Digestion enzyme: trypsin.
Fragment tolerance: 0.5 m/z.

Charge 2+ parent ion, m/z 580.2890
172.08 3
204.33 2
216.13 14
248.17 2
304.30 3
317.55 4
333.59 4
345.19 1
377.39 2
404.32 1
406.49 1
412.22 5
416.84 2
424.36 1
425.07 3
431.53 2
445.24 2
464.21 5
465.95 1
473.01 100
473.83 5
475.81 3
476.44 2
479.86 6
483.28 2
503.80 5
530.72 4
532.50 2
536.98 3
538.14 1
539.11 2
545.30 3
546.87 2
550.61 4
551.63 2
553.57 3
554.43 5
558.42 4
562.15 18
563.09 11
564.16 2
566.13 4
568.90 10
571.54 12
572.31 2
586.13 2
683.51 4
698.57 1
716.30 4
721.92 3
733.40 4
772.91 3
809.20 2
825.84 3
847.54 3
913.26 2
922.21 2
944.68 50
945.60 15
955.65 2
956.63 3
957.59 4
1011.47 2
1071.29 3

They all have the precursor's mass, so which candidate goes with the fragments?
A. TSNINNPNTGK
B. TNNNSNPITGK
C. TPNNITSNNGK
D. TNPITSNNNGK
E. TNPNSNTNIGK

(E)
Ion types: b and y; matched: 3 for A, 7 for B, 5 for C, 8 for D and 11 for E.

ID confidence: 98%
Fragment annotation: 431.53 is y4, 532.50 is y5, 733.40 is y7, 847.54 is y8, 944.68 is y9, 473.01 is y9^2, 216.13 is b2, 956.63 is b9, 571.54 is prec-H2O^2, 945.60 is y9 iso1